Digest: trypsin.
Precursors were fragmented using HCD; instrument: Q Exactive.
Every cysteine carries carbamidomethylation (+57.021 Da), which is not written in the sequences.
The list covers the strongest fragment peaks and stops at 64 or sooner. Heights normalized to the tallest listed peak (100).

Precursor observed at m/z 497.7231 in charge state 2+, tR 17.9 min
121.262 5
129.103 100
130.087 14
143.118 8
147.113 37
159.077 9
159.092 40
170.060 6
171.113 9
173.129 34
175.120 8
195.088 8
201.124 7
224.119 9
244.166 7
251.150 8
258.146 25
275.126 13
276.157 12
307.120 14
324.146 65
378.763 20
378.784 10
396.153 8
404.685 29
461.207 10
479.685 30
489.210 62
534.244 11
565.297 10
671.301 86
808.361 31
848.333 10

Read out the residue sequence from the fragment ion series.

For the precursor at m/z 497.7231 in charge state 2+, the neutral mass is 993.432 Da.

For the y series, read from the C-terminus and start from water plus a proton (19.018):
y1 147.113: +128.095 = K
y2 276.157: +129.044 = E
y4 534.244: +258.087 = perhaps E + E
y5 671.301: +137.057 = H
y6 808.361: +137.060 = H
What remains between the final y ion and the whole peptide (MH+)? 186.08 = W

b ions read from the N-terminal end; the starting point is a proton (1.007):
b2 324.146: +323.139 = a gap, perhaps H + W
b3 461.207: +137.061 = H
b? 848.333: +387.126 = a stretch of undetermined residues
From the last b ion to the whole peptide (MH+, less water): 128.10 = K

These steps get as far as WHH[258.087]EK, leaving the gaps open.

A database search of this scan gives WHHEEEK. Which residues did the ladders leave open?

258.087 Da is EE, whose residues add up to 258.085.
The whole peptide comes to 993.430 Da, against 993.432 measured.

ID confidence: 0.99
Assignments:
m/z 129.103: y1-H2O
m/z 130.087: y1-NH3
m/z 147.113: y1
m/z 159.092: immonium W
m/z 258.146: y2-H2O
m/z 275.126: internal-HH
m/z 276.157: y2
m/z 324.146: b2
m/z 396.153: internal-HEE
m/z 404.685: y6²⁺
m/z 461.207: b3
m/z 489.210: precursor-NH3²⁺
m/z 534.244: y4
m/z 671.301: y5
m/z 808.361: y6
m/z 848.333: b6